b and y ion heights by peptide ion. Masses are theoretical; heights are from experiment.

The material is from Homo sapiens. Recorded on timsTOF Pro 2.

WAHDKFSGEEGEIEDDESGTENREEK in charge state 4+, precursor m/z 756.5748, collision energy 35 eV
393.190:51% [b(6) 2+] 436.706:89% [b(7) 2+] 453.220:69% [y(7) 2+] 481.731:73% [y(8) 2+] 510.210:62% [b(4)]
525.247:61% [y(9) 2+] 529.738:67% [b(9) 2+] 589.768:50% [y(10) 2+] 594.259:54% [b(10) 2+] 622.770:73% [b(11) 2+]
638.305:40% [b(5)] 647.281:29% [y(11) 2+] 687.292:82% [b(12) 2+] 704.795:72% [y(12) 2+] 743.833:47% [b(13) 2+]
769.316:22% [y(13) 2+] 785.373:35% [b(6)] 808.355:29% [b(14) 2+] 825.858:66% [y(14) 2+] 890.379:49% [y(15) 2+]
918.890:65% [y(16) 2+] 923.382:100% [b(16) 2+] 929.426:12% [b(8)] 962.454:31% [y(8)] 1119.959:36% [y(20) 2+]

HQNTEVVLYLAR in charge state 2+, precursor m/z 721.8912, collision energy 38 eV
266.125:100% [b(2)] 481.215:75% [b(4)] 522.303:57% [y(4)] 635.388:94% [y(5)] 734.456:72% [y(6)]
808.395:24% [b(7)] 833.524:59% [y(7)] 921.479:38% [b(8)] 962.567:37% [y(8)] 1063.615:40% [y(9)]
1177.658:59% [y(10)] 1305.716:78% [y(11)]

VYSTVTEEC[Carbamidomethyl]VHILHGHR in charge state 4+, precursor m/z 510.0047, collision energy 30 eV
369.199:60% [y(3)] 435.246:30% [y(7) 2+] 451.219:40% [b(4)] 484.780:23% [y(8) 2+] 506.258:27% [y(4)]
564.796:9% [y(9) 2+] 619.342:96% [y(5)] 629.317:21% [y(10) 2+] 653.293:3% [b(11) 2+] 693.838:90% [y(11) 2+]
709.835:35% [b(12) 2+] 732.426:34% [y(6)] 744.362:100% [y(12) 2+] 766.377:24% [b(13) 2+] 793.896:38% [y(13) 2+]
869.485:31% [y(7)] 887.936:30% [y(15) 2+] 968.554:25% [y(8)] 1386.670:21% [y(11)]

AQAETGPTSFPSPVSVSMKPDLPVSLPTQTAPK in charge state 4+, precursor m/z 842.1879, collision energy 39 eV
371.708:86% [y(7) 2+] 400.183:46% [b(4)] 416.250:71% [y(4)] 428.250:82% [y(8) 2+] 558.252:30% [b(6)]
569.827:59% [y(11) 2+] 645.357:47% [y(6)] 732.409:100% [y(14) 2+] 742.409:47% [y(7)] 756.352:29% [b(8)]
843.384:37% [b(9)] 855.493:15% [y(8)] 942.525:13% [y(9)] 955.027:56% [y(18) 2+] 990.453:63% [b(10)]
1096.603:78% [y(21) 2+] 1114.549:75% [b(22) 2+] 1138.647:39% [y(11)] 1188.646:44% [y(23) 2+]

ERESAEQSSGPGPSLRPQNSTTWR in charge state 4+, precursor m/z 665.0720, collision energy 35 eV
351.656:33% [b(6) 2+] 415.194:22% [b(3)] 415.686:35% [b(7) 2+] 459.202:35% [b(8) 2+] 495.244:36% [y(8) 2+]
502.226:45% [b(4)] 563.294:39% [y(4)] 573.263:31% [b(5)] 573.294:41% [y(9) 2+] 629.836:41% [y(10) 2+]
650.326:13% [y(5)] 656.792:32% [b(13) 2+] 673.352:39% [y(11) 2+] 700.308:39% [b(14) 2+] 702.305:59% [b(6)]
721.879:54% [y(12) 2+] 750.389:73% [y(13) 2+] 798.916:100% [y(14) 2+] 827.426:39% [y(15) 2+] 830.364:39% [b(7)]
870.942:36% [y(16) 2+] 892.427:39% [y(7)] 914.458:37% [y(17) 2+] 917.396:22% [b(8)] 989.480:27% [y(8)]
1004.428:23% [b(9)] 1061.449:18% [b(10)]

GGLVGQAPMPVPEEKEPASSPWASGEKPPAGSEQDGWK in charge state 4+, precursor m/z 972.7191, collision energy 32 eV
327.203:100% [b(4)] 512.283:65% [b(6)] 583.320:61% [b(7)] 714.841:52% [y(13) 2+] 1007.534:34% [b(11)]
1171.538:40% [y(11)] 1233.630:57% [b(13)]

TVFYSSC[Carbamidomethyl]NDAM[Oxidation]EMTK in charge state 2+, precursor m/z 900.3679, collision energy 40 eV
248.160:73% [y(2)] 348.192:62% [b(3)] 379.201:67% [y(3)] 508.244:100% [y(4)] 511.255:64% [b(4)]
598.287:65% [b(5)] 655.279:54% [y(5)] 726.316:53% [y(6)] 841.343:56% [y(7)] 955.386:47% [y(8)]
1115.417:46% [y(9)] 1202.449:98% [y(10)] 1289.481:65% [y(11)]

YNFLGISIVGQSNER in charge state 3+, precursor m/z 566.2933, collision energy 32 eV
278.114:93% [b(2)] 690.317:100% [y(6)] 708.372:41% [b(6)] 710.383:43% [y(13) 2+] 789.385:54% [y(7)]
989.501:77% [y(9)]

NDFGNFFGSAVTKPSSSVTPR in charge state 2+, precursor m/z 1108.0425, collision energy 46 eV
472.288:100% [y(4)] 695.278:77% [b(6)] 733.384:73% [y(7)] 830.437:99% [y(8)] 842.347:90% [b(7)]